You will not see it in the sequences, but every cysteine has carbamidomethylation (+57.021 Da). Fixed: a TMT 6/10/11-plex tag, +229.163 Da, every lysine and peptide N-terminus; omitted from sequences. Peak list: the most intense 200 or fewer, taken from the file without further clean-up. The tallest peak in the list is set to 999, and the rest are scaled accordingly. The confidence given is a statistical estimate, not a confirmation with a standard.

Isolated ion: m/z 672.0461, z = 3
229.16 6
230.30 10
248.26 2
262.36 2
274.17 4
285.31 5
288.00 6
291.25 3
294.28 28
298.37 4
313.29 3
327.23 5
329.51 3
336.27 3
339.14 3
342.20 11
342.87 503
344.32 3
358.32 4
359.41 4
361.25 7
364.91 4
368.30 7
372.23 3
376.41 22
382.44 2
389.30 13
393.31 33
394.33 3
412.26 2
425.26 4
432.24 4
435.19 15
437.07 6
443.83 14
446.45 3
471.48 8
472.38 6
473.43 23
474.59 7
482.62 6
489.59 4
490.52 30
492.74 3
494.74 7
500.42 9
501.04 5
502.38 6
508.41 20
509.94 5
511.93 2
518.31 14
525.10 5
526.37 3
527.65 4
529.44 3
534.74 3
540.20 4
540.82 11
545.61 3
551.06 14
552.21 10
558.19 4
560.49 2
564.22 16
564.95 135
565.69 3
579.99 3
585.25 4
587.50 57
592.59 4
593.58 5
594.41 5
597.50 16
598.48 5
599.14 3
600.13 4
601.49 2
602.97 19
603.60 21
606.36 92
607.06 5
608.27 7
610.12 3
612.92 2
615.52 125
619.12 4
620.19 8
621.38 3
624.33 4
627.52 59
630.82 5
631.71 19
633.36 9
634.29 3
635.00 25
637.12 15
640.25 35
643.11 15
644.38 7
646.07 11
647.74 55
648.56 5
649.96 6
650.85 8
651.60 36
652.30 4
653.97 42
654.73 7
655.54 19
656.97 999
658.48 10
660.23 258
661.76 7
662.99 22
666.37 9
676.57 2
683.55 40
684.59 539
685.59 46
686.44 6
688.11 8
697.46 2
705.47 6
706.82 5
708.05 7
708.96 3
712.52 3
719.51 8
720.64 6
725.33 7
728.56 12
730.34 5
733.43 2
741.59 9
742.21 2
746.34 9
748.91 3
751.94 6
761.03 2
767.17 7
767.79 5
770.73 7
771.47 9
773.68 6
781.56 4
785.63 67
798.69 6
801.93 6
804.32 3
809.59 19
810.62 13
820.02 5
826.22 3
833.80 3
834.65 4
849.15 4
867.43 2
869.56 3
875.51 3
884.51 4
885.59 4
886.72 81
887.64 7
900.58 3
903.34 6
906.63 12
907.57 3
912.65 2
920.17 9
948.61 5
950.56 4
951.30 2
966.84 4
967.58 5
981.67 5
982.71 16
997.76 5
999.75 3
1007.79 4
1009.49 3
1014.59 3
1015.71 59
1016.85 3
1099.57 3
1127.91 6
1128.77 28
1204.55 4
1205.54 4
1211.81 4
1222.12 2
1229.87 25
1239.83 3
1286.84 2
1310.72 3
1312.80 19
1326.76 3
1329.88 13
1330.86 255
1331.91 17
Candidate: AAVGVTGN(+0.98)DITTPPNK
Reliability: moderate, 80%
Could also be: none in contention
Assignments:
294.28  y3 2+
342.87  y4 2+
376.41  y1
473.43  y2-NH3
474.59  y2-NH3 M+1
490.52  y2
508.41  b9 2+
564.95  b10 2+
587.50  y3
606.36  b11-H2O 2+ or y9-H2O 2+
615.52  y9 2+ or b11 2+
627.52  b5
635.00  y10-H2O 2+
656.97  b12-H2O 2+
684.59  y4
886.72  y6
887.64  y6 M+1
1015.71  b9
1016.85  b9 M+1
1128.77  b10
1330.86  b12
1331.91  b12 M+1

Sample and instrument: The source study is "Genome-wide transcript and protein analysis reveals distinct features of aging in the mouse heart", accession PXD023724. Sample source (organism): Mus musculus. Recorded for this sample: strain: Diversity Outbred; material: heart; mixed in run: 10 mice of ages 6, 12 and 18 months, both sexes. Digestion of the proteins employed trypsin. The instrument was Orbitrap Fusion, and the fragmentation method was CID. Low-resolution MS/MS; allow 0.5 m/z on fragment masses.